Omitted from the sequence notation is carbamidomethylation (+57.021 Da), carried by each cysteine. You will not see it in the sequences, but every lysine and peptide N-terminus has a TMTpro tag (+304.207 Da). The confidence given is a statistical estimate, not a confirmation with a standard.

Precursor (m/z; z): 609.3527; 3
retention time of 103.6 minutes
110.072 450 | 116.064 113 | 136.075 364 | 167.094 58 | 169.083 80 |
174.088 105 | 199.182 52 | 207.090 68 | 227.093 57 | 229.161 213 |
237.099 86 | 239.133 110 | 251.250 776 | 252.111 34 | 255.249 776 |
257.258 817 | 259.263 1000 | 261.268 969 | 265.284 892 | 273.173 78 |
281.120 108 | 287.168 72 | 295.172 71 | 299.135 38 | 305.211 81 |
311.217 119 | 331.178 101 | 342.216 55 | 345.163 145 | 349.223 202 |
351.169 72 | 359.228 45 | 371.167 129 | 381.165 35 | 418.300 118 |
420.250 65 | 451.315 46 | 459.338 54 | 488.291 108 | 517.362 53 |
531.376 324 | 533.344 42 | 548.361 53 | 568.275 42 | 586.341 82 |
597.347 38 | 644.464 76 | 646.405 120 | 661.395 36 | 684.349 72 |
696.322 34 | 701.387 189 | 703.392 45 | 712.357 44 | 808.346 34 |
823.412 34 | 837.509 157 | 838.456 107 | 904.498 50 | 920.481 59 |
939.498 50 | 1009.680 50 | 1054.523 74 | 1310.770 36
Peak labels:
y4: 488.291
y6 +NV: 701.387
y7 +H: 838.456
y8 +T: 939.498
y9 +D: 1054.523
b1 +L: 418.300
b2 +L: 531.376
b3 +L: 644.464
y3-NH3: 342.216
immonium H: 110.072
cleaved tag: 305.211
Sequences that fit:
  LLLQDTHNVEALR | 90%
Formula: C74[13C]7H137N21[15N]2O24 | Intensity explained: 15% | Taxon: Cricetulus griseus | Residues whose order the peaks leave open: N8-V9, E10-R13

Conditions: Sample from Cricetulus griseus. Sample conditions: run type: fraction series; strain: CHO-K1 GS; material: cells; extract: tryptic peptides, high pH reversed-phase fraction; fraction: fraction 3. The digestion used trypsin. Instrument of acquisition: timsTOF Pro.